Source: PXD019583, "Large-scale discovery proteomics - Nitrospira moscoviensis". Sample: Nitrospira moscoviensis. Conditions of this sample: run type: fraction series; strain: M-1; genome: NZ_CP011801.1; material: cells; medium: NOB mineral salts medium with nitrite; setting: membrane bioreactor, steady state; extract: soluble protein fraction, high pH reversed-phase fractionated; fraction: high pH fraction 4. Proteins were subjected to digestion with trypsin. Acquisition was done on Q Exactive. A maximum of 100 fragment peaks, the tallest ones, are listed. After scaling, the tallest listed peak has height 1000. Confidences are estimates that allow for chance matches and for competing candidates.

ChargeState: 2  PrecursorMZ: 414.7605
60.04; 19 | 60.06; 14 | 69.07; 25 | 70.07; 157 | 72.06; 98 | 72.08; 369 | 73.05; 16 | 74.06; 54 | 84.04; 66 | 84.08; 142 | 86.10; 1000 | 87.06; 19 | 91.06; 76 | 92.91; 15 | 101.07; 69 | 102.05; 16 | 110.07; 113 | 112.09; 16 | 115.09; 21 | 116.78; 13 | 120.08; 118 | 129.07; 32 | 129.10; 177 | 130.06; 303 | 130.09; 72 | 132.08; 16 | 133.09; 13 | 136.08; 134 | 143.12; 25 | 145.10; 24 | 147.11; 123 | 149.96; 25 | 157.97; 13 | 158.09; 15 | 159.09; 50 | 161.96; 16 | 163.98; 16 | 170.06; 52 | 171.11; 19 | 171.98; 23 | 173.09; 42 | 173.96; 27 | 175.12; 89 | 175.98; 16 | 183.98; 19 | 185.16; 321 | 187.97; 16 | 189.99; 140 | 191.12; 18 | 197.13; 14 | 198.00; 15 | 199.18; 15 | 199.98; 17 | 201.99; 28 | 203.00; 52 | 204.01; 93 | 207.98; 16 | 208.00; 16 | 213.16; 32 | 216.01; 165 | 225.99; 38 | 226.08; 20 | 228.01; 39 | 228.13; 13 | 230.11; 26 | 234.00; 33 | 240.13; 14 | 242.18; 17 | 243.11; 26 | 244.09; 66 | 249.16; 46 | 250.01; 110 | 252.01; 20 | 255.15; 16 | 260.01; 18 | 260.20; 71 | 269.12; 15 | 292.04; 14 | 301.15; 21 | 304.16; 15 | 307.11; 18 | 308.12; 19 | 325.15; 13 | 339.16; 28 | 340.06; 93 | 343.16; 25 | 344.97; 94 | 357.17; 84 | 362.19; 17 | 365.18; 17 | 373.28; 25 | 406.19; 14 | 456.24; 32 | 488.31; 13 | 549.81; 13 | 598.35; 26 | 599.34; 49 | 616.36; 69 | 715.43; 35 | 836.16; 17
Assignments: 147.11 (y1 +K), 260.20 (y2 +I), 373.28 (y3 +I), 488.31 (y4 +D), 616.36 (y5 +Q), 715.43 (y6 +V), 213.16 (b2 +LV), 456.24 (b4 +QD), 129.10 (y1-H2O), 130.09 (y1-NH3), 242.18 (y2-H2O), 598.35 (y5-H2O), 599.34 (y5-NH3), 185.16 (a2), 343.16 (int(VQD)), 357.17 (int(QDI)), 72.08 (Imm-V), 84.04 (Imm-Q-NH3), 84.08 (Imm-K-NH3), 86.10 (Imm-L/I), 101.07 (Imm-Q)
Match: LVQDIIK
Est. probability: 0.99
PTMs: none | Formula: C38H69N9O11 | Precursor mass error: -6.3 ppm | Bonds covered: 6 of 6 | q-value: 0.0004 | Precursor neutral mass: 827.506 Da